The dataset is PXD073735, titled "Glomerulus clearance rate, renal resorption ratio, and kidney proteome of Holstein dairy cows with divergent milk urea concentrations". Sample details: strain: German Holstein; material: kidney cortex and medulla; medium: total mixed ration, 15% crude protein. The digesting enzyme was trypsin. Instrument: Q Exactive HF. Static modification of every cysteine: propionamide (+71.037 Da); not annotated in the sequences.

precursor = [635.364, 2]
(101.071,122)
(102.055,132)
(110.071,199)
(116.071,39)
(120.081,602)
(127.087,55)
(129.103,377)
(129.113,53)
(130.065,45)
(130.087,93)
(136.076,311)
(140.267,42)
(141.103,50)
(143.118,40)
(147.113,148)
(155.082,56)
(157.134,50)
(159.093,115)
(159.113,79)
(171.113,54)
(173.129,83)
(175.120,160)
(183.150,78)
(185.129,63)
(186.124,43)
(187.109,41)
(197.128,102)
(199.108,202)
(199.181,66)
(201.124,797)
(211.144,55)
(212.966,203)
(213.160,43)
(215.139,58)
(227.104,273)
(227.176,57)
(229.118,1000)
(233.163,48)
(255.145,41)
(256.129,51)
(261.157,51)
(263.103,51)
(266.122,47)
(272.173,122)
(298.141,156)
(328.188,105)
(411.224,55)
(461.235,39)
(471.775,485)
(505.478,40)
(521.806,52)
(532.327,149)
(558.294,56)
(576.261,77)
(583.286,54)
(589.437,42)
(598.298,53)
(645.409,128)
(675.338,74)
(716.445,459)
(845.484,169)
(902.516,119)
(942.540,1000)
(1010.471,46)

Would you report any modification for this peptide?
No, none.

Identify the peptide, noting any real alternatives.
{"DIVPEALFLPR": "confident, 99%"}

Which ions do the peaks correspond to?
Imm-E 102.06; Imm-F 120.08; Imm-R 129.11; internal-AL-CO 157.13; y1+ 175.12; internal-LP-CO 183.15; internal-AL 185.13; internal-VP 197.13; internal-PE-CO 199.11; a2+ 201.12; internal-LP 211.14; internal-IV 213.16; internal-PE 227.10; b2+ 229.12; y2-NH3+ 255.15; y2+ 272.17; internal-PEA 298.14; b3+ 328.19; internal-PEAL 411.22; y8++ 471.78; y4+ 532.33; internal-PEALF 558.29; y5+ 645.41; y6+ 716.45; y7+ 845.48; y8+ 942.54

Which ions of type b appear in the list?
b2 and b3.